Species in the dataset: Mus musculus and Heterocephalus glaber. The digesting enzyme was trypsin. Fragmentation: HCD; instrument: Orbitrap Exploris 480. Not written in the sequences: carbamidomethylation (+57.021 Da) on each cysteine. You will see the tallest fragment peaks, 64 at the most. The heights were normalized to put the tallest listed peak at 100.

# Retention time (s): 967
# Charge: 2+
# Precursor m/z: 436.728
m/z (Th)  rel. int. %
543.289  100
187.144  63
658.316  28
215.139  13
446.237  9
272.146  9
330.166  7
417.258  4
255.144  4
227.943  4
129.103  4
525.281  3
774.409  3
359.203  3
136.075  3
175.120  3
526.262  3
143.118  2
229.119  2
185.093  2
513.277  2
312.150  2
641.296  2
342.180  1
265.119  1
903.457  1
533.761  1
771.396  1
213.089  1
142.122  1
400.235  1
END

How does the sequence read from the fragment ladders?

Precursor: m/z 436.728; charge: 2+; neutral mass: 871.441 Da.

y series, C-terminal residue first, counted from water plus a proton (19.018):
y1 175.120: +156.102 = R
y3 359.203: +184.083 = a gap that may be P + S (this step gives no order)
y4 446.237: +87.034 = S
y5 543.289: +97.052 = P
y6 658.316: +115.027 = D
y7 771.396: +113.080 = L/I
Last y ion to whole peptide (MH+): 101.05 = T

b series | from N-terminus | start H+ (1.007):
b2 215.139: +214.132 = a gap that may be L/I + T (this step gives no order)
b3 330.166: +115.027 = D

Combined: TLDPS[184.083]R. These steps give only the mass of each gap. Each L may be isoleucine.

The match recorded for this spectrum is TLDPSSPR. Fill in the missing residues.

184.083 = SP (calculated 184.085)
Peptide mass: 871.440 Da (calculated).

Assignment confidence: very strong, 99%
Ions assigned: y1 175.120, PS internal 185.093, a2 187.144, DP internal 213.089, b2 215.139, LD internal 229.119, y2-NH3 255.144, y5^2 272.146, b3 330.166, y3-NH3 342.180, y3 359.203, y4 446.237, y5-H2O 525.281, y5-NH3 526.262, y5 543.289, y6-NH3 641.296, y6 658.316, y7 771.396